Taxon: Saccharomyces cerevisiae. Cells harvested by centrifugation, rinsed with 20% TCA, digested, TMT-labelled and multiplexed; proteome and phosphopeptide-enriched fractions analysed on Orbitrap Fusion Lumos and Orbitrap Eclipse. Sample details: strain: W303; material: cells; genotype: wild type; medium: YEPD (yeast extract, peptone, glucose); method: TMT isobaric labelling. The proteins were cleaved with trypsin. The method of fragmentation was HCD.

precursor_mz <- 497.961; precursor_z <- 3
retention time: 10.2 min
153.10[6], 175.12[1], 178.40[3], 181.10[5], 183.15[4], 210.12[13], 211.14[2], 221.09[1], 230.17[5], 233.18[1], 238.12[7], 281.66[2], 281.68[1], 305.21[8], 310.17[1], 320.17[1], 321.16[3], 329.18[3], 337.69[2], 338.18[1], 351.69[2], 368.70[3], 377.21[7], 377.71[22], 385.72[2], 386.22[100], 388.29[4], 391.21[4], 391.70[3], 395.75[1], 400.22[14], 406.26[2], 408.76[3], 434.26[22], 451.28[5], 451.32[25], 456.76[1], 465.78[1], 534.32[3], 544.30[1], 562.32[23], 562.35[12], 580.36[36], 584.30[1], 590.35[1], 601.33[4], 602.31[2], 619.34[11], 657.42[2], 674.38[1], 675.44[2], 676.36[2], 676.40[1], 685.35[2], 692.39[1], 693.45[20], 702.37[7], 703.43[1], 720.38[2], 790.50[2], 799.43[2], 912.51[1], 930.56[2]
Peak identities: 153.10 T(-h2o)P-CO internal; 181.10 T(-h2o)P internal; 183.15 PL-CO internal; 211.14 PL internal; 238.12 GT(-h2o)P internal; 281.68 y2-H2O++; 305.21 intact tag; 395.75 y4++; 406.26 a1+; 434.26 b1+; 451.32 y1+; 465.78 y6++; 534.32 a2+; 544.30 b2-H2O+; 562.32 b2+; 562.35 y2-H2O+; 580.36 y2+; 601.33 b3-H2O+; 602.31 b3-NH3+; 619.34 b3+; 674.38 a4+; 675.44 y3-H2O+; 685.35 b4-NH3+; 693.45 y3+; 702.37 b4+; 790.50 y4+; 799.43 b5+; 912.51 b6+; 930.56 y6+
Peptide call: (tmtpro)-EQGT(-h2o)PLEK(tmtpro) - very likely
Mods: a TMTpro tag on the N-terminus, dehydration on T4 and a TMTpro tag on K8
Theoretical neutral mass: 1490.8590 Da
Explained intensity: 49%
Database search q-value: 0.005
Organism: Saccharomyces cerevisiae
Observed mass: 1490.861 Da